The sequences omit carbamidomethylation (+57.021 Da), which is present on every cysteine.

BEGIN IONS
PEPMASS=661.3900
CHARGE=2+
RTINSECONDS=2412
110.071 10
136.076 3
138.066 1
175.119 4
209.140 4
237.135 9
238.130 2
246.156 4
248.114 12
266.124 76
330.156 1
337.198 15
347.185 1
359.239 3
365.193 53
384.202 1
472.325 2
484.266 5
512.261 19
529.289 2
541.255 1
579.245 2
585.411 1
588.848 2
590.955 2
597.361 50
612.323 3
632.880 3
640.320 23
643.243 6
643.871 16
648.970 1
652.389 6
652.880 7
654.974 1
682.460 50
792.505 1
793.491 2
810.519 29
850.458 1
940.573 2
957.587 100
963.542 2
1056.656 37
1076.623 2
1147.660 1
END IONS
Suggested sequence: GAHVFQPLLIAR
How sure: high
Modifications: none
Precursor mass error: -0.9 ppm
Neutral mass: 1320.765 Da
Matched peaks: [(110.071, "H immonium"), (175.119, "y1"), (209.140, "internal HV-CO"), (237.135, "internal HV"), (238.130, "a3"), (246.156, "y2"), (248.114, "b3-H2O"), (266.124, "b3"), (337.198, "a4"), (347.185, "b4-H2O"), (359.239, "y3"), (365.193, "b4"), (384.202, "internal HVF"), (472.325, "y4"), (484.266, "a5"), (512.261, "b5"), (585.411, "y5"), (588.848, "y10-NH3++"), (597.361, "y10++"), (612.323, "a6"), (632.880, "y11++"), (640.320, "b6"), (652.389, "p-H2O++"), (652.880, "p-NH3++"), (682.460, "y6"), (793.491, "y7-NH3"), (810.519, "y7"), (850.458, "b8"), (957.587, "y8"), (963.542, "b9"), (1056.656, "y9"), (1076.623, "b10"), (1147.660, "b11")]

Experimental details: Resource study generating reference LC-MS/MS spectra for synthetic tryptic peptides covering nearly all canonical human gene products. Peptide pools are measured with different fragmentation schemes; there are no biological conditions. Recorded for this sample: run type: standard. Ion dissociation was performed by HCD. Sample: chemically synthesised peptides.